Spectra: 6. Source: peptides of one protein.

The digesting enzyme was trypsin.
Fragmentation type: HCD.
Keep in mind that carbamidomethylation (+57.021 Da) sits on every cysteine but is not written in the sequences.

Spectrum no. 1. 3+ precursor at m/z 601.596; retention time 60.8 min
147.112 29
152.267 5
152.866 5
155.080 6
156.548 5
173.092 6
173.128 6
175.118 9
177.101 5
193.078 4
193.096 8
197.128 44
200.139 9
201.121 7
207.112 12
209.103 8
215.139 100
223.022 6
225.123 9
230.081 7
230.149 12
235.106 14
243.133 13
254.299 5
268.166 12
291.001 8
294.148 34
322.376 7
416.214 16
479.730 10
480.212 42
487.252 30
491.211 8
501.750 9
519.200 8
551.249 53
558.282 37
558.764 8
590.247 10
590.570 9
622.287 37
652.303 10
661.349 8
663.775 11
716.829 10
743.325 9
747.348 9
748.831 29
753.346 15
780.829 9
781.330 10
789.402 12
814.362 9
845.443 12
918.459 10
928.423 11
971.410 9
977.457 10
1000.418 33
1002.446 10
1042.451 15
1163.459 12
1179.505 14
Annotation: 147.112 y(1), 294.148 y(2), 480.212 y(4), 551.249 y(5), 622.287 y(6), 971.410 y(9), 1042.451 y(10), 1179.505 y(11), 663.775 y(12) 2+, 780.829 y(14) 2+, 243.133 b(2), 230.149 y(2)-CH4SO, 416.214 y(4)-CH4SO, 487.252 y(5)-CH4SO, 748.831 y(14)-CH4SO 2+, 225.123 b(2)-H2O, 743.325 b(6)-H2O, 814.362 b(7)-H2O, 1000.418 b(9)-H2O, 215.139 a(2), 207.112 internal AY-CO, 209.103 internal HA, 235.106 internal AY, 519.200 internal AYM(ox)H, 781.330 y(14) 2+ 13C
Call: ELAYM(ox)HAEGYAAGEM(ox)K (99%)

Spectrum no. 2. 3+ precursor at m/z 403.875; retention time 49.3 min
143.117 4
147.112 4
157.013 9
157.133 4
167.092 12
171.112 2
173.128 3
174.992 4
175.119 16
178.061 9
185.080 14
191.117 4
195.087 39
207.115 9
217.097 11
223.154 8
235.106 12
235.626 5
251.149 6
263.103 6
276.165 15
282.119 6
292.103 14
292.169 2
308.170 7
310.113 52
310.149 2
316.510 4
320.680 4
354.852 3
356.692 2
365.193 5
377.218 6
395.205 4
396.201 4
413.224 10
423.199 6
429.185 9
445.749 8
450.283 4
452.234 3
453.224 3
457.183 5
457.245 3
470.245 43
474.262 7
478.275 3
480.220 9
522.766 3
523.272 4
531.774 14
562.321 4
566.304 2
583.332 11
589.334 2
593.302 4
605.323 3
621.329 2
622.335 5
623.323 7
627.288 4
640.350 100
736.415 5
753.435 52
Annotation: 175.119 y(1), 276.165 y(2), 413.224 y(3), 207.115 y(3) 2+, 470.245 y(4), 235.626 y(4) 2+, 583.332 y(5), 292.169 y(5) 2+, 640.350 y(6), 320.680 y(6) 2+, 753.435 y(7), 377.218 y(7) 2+, 445.749 y(8) 2+, 474.262 y(9) 2+, 316.510 y(9) 3+, 531.774 y(10) 2+, 354.852 y(10) 3+, 263.103 b(2), 457.183 b(4), 627.288 b(6), 396.201 y(3)-NH3, 452.234 y(4)-H2O, 453.224 y(4)-NH3, 566.304 y(5)-NH3, 622.335 y(6)-H2O, 623.323 y(6)-NH3, 736.415 y(7)-NH3, 522.766 y(10)-H2O 2+, 235.106 a(2), 429.185 a(4), 143.117 internal IG-CO, 167.092 internal GH-CO, 171.112 internal IG, 195.087 internal GH, 223.154 internal HI-CO, 251.149 internal HI, 308.170 internal GHI, 310.113 internal DGH, 365.193 internal GHIG, 423.199 internal DGHI
Call: FDGHIGIGHTR (99%)

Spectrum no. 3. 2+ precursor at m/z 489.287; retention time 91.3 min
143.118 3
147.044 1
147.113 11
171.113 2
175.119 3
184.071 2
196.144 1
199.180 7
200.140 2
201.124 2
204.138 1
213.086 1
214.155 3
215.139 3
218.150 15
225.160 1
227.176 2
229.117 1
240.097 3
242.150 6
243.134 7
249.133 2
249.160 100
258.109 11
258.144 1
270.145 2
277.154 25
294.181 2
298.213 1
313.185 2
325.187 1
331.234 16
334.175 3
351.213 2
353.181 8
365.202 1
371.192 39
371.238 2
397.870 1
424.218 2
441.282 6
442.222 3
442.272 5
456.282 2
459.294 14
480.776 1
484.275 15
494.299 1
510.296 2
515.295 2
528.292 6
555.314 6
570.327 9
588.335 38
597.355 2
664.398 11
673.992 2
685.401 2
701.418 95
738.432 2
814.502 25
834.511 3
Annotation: 147.113 y(1), 218.150 y(2), 331.234 y(3), 459.294 y(4), 588.335 y(5), 701.418 y(6), 351.213 y(6) 2+, 814.502 y(7), 277.154 b(2), 200.140 y(2)-H2O, 201.124 y(2)-NH3, 441.282 y(4)-H2O, 570.327 y(5)-H2O, 249.160 a(2), 480.776 parent-NH3 2+, 199.180 internal LI-CO, 214.155 internal QL-CO, 215.139 internal IE-CO, 227.176 internal LI, 240.097 internal EQ-H2O, 242.150 internal QL, 243.134 internal IE, 258.109 internal EQ, 313.185 internal QLA, 353.181 internal IEQ-H2O, 371.192 internal IEQ, 484.275 internal LIEQ
Call: YLIEQLAK (99%)

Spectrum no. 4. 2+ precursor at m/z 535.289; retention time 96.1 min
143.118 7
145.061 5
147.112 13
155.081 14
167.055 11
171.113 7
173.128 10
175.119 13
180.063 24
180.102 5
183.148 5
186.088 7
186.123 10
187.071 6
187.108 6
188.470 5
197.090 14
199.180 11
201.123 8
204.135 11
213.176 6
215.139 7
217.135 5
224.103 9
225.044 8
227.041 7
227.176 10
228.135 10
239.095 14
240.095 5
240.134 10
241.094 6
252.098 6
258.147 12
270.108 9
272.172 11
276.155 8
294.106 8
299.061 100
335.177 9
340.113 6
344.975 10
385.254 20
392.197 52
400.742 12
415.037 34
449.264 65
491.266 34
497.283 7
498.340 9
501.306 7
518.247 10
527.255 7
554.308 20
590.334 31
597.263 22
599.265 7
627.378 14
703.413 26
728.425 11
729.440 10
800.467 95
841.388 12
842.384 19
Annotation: 147.112 y(1), 204.135 y(2), 335.177 y(3), 392.197 y(4), 491.266 y(5), 590.334 y(6), 703.413 y(7), 800.467 y(8), 400.742 y(8) 2+, 449.264 y(9) 2+, 270.108 b(3), 186.123 y(2)-H2O, 187.108 y(2)-NH3, 252.098 b(3)-H2O, 145.061 a(2)
Call: DGPPLVVGMGK (99%)

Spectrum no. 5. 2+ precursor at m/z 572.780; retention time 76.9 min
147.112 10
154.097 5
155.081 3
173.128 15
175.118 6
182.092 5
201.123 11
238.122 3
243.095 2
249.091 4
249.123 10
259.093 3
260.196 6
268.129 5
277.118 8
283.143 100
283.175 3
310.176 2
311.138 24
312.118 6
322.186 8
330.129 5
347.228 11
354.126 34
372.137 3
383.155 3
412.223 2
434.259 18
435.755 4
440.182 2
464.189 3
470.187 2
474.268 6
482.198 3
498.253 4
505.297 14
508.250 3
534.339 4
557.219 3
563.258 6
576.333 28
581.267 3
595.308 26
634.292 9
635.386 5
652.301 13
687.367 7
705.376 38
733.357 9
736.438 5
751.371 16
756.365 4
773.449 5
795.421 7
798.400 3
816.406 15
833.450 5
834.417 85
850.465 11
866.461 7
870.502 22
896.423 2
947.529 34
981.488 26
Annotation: 147.112 y(1), 260.196 y(2), 347.228 y(3), 434.259 y(4), 505.297 y(5), 576.333 y(6), 705.376 y(7), 834.417 y(8), 981.488 y(9), 311.138 b(2), 440.182 b(3), 687.367 y(7)-H2O, 816.406 y(8)-H2O, 283.143 a(2), 173.128 internal SL-CO, 201.123 internal SL, 249.123 internal FE-CO, 259.093 internal EE, 277.118 internal FE, 312.118 internal EEA-H2O, 330.129 internal EEA
Call: YFEEAASSLK (99%)

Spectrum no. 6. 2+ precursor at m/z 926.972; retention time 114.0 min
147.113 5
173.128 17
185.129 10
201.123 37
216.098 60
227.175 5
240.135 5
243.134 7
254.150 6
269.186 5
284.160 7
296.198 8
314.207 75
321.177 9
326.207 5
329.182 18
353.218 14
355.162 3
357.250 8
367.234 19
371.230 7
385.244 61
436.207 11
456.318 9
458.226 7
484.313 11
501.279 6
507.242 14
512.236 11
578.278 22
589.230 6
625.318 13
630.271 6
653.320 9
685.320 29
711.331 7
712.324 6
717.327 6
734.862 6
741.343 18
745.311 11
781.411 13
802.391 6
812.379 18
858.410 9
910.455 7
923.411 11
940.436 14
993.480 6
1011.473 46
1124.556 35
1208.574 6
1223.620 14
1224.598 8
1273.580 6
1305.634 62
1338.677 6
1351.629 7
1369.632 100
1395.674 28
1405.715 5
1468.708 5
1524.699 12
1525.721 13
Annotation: 147.113 y(1), 512.236 y(4), 625.318 y(5), 781.411 y(7), 910.455 y(8), 1369.632 y(12), 685.320 y(12) 2+, 1468.708 y(13), 734.862 y(13) 2+, 201.123 b(2), 314.207 b(3), 385.244 b(4), 484.313 b(5), 1208.574 y(11)-CH4SO, 1305.634 y(12)-CH4SO, 1351.629 y(12)-H2O, 653.320 y(12)-CH4SO 2+, 296.198 b(3)-H2O, 367.234 b(4)-H2O, 173.128 a(2), 357.250 a(4), 456.318 a(5), 185.129 internal LA, 216.098 internal SQ, 227.175 internal LL, 284.160 internal VPS, 589.230 internal PSQM(ox)E
Call: SLLAVPSQM(ox)EGVLSYDK (99%)

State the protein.
Glutamine--fructose-6-phosphate aminotransferase [isomerizing] (glmS, A0A1Z3N4T2, Bdellovibrio bacteriovorus).

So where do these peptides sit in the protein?
FDGHIGIGHTR (63-73), DGPPLVVGMGK (174-184), YLIEQLAK (332-339), SLLAVPSQMEGVLSYDK (456-472), YFEEAASSLK (473-482), ELAYMHAEGYAAGEMK (508-523).

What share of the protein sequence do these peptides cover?
They cover 73 of 628 residues (12%).